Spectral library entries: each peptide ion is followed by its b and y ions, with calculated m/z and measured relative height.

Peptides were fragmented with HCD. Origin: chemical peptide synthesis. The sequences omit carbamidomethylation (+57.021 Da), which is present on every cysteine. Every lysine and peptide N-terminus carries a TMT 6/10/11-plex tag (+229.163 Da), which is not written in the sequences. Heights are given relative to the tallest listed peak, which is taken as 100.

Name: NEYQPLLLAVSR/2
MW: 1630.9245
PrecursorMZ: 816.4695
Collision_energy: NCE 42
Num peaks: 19
175.119 44 y1+
262.151 16 y2+
344.213 44 b1+
361.219 7 y3+
432.257 16 y4+
473.256 77 b2+
545.341 12 y5+
636.319 43 b3+
658.425 7 y6+
764.378 100 b4+
861.430 4 b5+
868.561 41 y8+
974.514 26 b6+
996.620 10 y9+
1087.599 12 b7+
1159.683 13 y10+
1200.683 4 b8+
1271.720 3 b9+
1288.726 7 y11+

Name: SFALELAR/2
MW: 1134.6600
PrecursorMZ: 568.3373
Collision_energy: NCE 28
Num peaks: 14
175.119 80 y1+
246.156 5 y2+
317.202 20 b1+
359.240 56 y3+
464.271 9 b2+
488.283 6 y4+
535.308 17 b3+
601.367 8 y5+
648.392 22 b4+
672.404 13 y6+
777.434 100 b5+
819.472 17 y7+
890.518 32 b6+
961.556 32 b7+

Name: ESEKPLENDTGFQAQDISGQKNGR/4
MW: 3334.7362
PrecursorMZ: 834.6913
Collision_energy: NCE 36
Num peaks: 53
175.119 7 y1+
232.140 4 y2+
346.183 5 y3+
352.224 3 y4++
359.213 12 b1+
416.254 2 y5++
444.764 6 y6++
446.245 4 b2+
466.776 38 b4++
488.280 9 y7++
515.303 5 b5++
544.822 100 y8++
571.845 20 b6++
575.287 14 b3+
602.336 5 y9++
636.366 35 b7++
666.365 6 y10++
693.387 15 b8++
701.884 12 y11++
703.441 3 y4+
750.901 68 b9++
765.913 8 y12++
801.425 17 b10++
829.935 44 b11++
839.447 6 y13++
867.958 15 y14++
888.521 7 y6+
903.470 26 b12++
918.482 46 y15++
921.159 7 y21+++
932.545 12 b4+
964.173 3 y22+++
967.499 30 b13++
975.553 19 y7+
975.995 9 y16++
993.184 11 y23+++
997.527 2 b21+++
1003.018 12 b14++
1033.017 18 y17++
1035.542 1 b22+++
1054.549 28 b23+++
1067.047 4 b15++
1088.637 10 y8+
1097.538 9 y18++
1124.560 37 b16++
1154.080 3 y19++
1181.102 3 b17++
1202.606 21 y20++
1331.723 7 y10+
1385.768 3 b8+
1402.760 7 y11+
1500.795 3 b9+
1530.819 2 y12+

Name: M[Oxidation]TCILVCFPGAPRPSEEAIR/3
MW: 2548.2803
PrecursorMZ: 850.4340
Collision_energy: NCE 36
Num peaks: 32
175.119 100 y1+
288.203 5 y2+
359.240 41 y3+
377.206 14 b1+
478.253 3 b2+
488.283 29 y4+
527.786 12 y9++
563.304 3 y10++
591.815 3 y11++
617.325 7 y5+
638.284 11 b3+
640.341 23 y12++
704.357 3 y6+
713.875 11 y13++
751.368 25 b4+
793.891 15 y14++
801.410 52 y7+
843.425 27 y15++
864.452 22 b5+
899.967 27 y16++
956.509 12 y17++
957.511 14 y8+
963.521 18 b6+
1036.524 63 y18++
1054.564 5 y9+
1087.048 37 y19++
1096.031 4 b17++
1123.551 15 b7+
1131.550 5 b18++
1188.092 4 b19++
1270.620 4 b8+
1279.675 10 y12+

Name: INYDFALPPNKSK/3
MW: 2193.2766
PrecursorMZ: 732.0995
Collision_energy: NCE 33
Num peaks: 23
343.254 8 b1+
376.276 3 y1+
410.786 1 y3++
457.297 4 b2+
463.308 3 y2+
516.334 5 y5++
564.861 100 y6++
620.361 3 b3+
621.403 6 y7++
656.921 2 y8++
730.456 9 y9++
735.387 19 b4+
787.969 2 y10++
820.566 1 y3+
866.495 2 b11++
869.501 1 y11++
882.456 7 b5+
926.522 4 y12++
934.609 2 y4+
953.493 20 b6+
1031.661 8 y5+
1066.577 19 b7+
1128.714 15 y6+

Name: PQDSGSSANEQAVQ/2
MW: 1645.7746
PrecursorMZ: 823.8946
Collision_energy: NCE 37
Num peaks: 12
147.076 100 y1+
246.145 63 y2+
455.282 20 b2+
570.308 67 b3+
657.341 16 b4+
714.362 45 b5+
801.394 52 b6+
888.426 55 b7+
959.463 94 b8+
1073.506 49 b9+
1202.549 38 b10+
1330.607 18 b11+

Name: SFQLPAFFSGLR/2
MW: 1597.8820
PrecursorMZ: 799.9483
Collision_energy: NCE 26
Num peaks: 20
175.119 34 y1+
317.202 28 b1+
345.224 4 y3+
432.257 6 y4+
464.271 20 b2+
579.325 5 y5+
592.329 44 b3+
705.413 99 b4+
726.393 6 y6+
797.430 5 y7+
873.503 12 b6+
894.483 100 y8+
1007.567 22 y9+
1020.572 17 b7+
1135.626 19 y10+
1167.640 13 b8+
1254.672 4 b9+
1282.694 25 y11+
1311.693 5 b10+
1424.778 24 b11+